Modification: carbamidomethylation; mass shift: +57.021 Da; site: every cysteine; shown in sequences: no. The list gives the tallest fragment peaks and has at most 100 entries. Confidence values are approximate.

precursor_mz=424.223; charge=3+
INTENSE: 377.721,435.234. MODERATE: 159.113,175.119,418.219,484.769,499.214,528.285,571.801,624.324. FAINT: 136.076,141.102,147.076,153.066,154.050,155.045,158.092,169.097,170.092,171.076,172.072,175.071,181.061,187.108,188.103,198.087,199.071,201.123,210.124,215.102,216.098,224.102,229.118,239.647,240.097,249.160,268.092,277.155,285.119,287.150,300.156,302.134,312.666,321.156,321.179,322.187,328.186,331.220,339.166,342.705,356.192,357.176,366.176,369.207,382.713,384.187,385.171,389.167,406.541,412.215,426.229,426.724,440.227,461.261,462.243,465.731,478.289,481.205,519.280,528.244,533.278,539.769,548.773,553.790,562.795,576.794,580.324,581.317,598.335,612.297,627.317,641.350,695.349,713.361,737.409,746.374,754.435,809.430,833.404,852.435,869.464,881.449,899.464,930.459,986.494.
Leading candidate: QSSVDIYFRR
Confidence: 0.99
Theoretical neutral mass: 1269.6466 Da; Matched intensity: 82%; Backbone bonds with an ion: 9 of 9; Species: Mus musculus; Measured neutral mass: 1269.647 Da
Fragment assignments: 175.119 y1, 331.220 y2, 478.289 y3, 239.647 y3++, 641.350 y4, 321.179 y4++, 754.435 y5, 377.721 y5++, 869.464 y6, 435.234 y6++, 484.769 y7++, 528.285 y8++, 571.801 y9++, 216.098 b2, 548.773 b9++, 158.092 y1-NH3, 461.261 y3-NH3, 624.324 y4-NH3, 312.666 y4-NH3++, 737.409 y5-NH3, 369.207 y5-NH3++, 852.435 y6-NH3, 426.229 y6-H2O++, 426.724 y6-NH3++, 519.280 y8-H2O++, 562.795 y9-H2O++, 198.087 b2-H2O, 199.071 b2-NH3, 285.119 b3-H2O, 384.187 b4-H2O, 385.171 b4-NH3, 499.214 b5-H2O, 612.297 b6-H2O, 539.769 b9-H2O++, 188.103 a2, 418.219 precursor-H2O+++, 147.076 int(SS-CO), 159.113 int(SV-CO), 169.097 int(SV-H2O), 175.071 int(SS), 187.108 int(SV), 201.123 int(DI-CO), 215.102 int(VD), 229.118 int(DI), 249.160 int(IY-CO), 277.155 int(IY), 302.134 int(SVD), 328.186 int(VDI), 389.167 int(SSVD), 580.324 int(IYFR), 136.076 imm. Y

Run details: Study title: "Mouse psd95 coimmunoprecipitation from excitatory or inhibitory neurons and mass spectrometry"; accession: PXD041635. Species: Mus musculus. Sample conditions: genotype: PSD95-GFP knock-in, Cre in CaMKII excitatory neurons; neuron type: excitatory; extract: GFP nanobody pull-down of PSD95 complexes. The protein sample was treated with trypsin for digestion. Setup: LTQ, HCD.